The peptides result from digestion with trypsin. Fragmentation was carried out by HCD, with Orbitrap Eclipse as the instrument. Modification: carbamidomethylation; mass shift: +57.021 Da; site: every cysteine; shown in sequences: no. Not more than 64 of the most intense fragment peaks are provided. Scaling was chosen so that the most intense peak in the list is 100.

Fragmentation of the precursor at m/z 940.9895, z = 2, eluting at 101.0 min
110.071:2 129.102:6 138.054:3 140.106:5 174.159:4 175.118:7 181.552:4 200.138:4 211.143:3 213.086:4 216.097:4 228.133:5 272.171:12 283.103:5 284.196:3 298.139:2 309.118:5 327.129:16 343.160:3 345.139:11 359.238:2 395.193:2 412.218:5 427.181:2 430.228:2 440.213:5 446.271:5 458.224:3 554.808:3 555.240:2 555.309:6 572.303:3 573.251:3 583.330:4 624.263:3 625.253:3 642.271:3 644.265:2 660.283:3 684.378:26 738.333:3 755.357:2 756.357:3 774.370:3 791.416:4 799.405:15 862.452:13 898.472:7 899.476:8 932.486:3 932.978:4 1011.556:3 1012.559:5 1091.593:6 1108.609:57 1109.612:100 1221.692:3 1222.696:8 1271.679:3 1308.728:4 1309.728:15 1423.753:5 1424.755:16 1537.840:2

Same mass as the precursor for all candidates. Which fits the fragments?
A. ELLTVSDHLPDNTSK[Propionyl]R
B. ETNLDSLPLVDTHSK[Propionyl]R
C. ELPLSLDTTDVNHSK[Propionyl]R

ETNLDSLPLVDTHSK[Propionyl]R (B).

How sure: fairly high, 90%
Ions assigned:
1108.609,y9
684.378,y5
327.129,b3-H2O
799.405,y6
345.139,b3
899.476,y7 isotope
175.118,y1
898.472,y7
228.133,int. NL
446.271,y3
440.213,b4-H2O
1423.753,y12
200.138,int. NL-CO
1308.728,y11
213.086,b2-H2O
583.330,y4
216.097,int. TN
642.271,b6-H2O
1221.692,y10
554.808,y9^2
660.283,b6
211.143,int. LP
458.224,b4
343.160,int. NLD
573.251,b5
1011.556,y8
359.238,y2
755.357,b7-H2O
430.228,a4
110.071,H immonium
555.240,b5-H2O